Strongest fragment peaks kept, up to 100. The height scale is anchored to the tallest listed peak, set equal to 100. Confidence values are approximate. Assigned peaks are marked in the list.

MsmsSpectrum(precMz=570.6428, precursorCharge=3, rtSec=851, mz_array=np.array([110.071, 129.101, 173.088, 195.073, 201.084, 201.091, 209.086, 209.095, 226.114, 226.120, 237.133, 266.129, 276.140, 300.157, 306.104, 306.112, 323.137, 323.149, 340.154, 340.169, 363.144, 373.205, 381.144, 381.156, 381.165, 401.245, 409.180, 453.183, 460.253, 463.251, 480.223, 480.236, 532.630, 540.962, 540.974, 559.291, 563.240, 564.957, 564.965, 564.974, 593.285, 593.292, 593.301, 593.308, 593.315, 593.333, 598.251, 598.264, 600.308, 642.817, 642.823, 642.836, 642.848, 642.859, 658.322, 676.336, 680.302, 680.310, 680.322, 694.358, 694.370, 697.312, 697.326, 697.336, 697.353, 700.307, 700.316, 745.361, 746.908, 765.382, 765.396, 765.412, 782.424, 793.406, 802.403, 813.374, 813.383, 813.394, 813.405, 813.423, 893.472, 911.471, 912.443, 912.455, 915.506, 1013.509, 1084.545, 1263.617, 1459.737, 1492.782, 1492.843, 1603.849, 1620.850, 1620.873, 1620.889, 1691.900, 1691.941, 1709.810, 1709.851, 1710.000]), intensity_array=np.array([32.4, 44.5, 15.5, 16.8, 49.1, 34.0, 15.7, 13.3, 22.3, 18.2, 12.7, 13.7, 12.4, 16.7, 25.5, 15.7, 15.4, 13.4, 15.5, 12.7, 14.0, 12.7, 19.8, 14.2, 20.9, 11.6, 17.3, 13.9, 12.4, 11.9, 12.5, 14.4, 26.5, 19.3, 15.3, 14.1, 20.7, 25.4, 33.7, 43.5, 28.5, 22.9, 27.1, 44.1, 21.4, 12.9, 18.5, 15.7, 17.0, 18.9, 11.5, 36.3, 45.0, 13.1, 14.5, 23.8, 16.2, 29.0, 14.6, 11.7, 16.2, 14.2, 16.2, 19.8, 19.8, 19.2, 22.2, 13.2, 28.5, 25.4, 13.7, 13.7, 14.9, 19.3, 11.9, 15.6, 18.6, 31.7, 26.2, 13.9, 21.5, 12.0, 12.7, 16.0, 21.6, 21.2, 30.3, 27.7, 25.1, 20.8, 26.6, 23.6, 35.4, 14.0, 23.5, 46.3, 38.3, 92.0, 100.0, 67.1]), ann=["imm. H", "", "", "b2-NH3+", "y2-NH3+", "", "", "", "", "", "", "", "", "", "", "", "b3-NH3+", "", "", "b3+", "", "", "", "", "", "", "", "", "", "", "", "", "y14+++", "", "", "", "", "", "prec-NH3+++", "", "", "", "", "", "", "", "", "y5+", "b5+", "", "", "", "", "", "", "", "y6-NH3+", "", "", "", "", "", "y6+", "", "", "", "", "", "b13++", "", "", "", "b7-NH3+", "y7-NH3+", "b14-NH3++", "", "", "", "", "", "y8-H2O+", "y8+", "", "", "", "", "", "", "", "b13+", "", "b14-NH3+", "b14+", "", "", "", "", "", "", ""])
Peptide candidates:
* NPQFIKATIVHQDQA (0.99)
Elemental formula: C76H120N22O23
Calculated monoisotopic mass: 1708.8897 Da
Share of listed intensity explained: 19%
Observed mass: 1708.907 Da
Order not shown by the fragments: P2-Q3, F4-I5, K6-A7, T8-I9, H11-D13

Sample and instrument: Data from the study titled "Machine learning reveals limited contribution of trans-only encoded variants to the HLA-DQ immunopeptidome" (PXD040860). organism=Homo sapiens. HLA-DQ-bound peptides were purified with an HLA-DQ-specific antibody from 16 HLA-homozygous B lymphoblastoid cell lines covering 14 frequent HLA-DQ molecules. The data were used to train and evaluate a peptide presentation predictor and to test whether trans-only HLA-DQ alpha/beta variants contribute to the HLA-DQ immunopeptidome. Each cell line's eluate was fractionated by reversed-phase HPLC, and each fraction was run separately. Sample conditions: run type: fraction series; strain: IHW09075; material: HLA-homozygous B lymphoblastoid cells; medium: RPMI with 15% fetal bovine serum and sodium pyruvate; extract: HLA-DQ-bound peptides (SPVL3 antibody affinity eluate); fraction: RP-HPLC fraction 19. Keep in mind that nobody digested this sample with a protease before measuring it. Tandem mass spectra were obtained on TripleTOF 5600.